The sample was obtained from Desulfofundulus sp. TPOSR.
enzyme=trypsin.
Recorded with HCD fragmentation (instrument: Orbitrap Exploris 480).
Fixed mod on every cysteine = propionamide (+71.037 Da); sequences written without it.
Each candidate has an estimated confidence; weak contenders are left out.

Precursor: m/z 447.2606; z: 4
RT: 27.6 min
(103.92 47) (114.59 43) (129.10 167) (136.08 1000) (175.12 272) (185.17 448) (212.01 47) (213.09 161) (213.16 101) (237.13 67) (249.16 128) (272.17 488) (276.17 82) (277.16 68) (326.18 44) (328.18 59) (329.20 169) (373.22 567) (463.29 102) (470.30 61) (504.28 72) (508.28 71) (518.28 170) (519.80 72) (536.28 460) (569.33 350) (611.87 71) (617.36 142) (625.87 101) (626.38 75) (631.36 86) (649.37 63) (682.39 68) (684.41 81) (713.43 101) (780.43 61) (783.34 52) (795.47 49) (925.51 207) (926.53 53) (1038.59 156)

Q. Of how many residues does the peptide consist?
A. The peptide has 15 residues.

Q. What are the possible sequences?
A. VIDKLKLDPDLYTPR
Est. probability: 99%

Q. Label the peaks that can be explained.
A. Y immonium (136.08), y3 (373.22), y2 (272.17), y4 (536.28), a2 (185.17), b10²⁺ (569.33), y1 (175.12), y4-H2O (518.28), internal DP (213.09), b11-NH3²⁺ (617.36), internal LY-CO (249.16), b8²⁺ (463.29), b11²⁺ (625.87), b2 (213.16), y5-H2O (631.36), internal LY (277.16), y5 (649.37), internal IDKL (470.30), b3 (328.18)

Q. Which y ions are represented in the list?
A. y1, y2, y3, y4 and y5.

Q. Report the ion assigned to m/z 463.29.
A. The identity of the m/z 463.29 peak is b8²⁺: the first 8 residues (VIDKLKLD), charge 2+.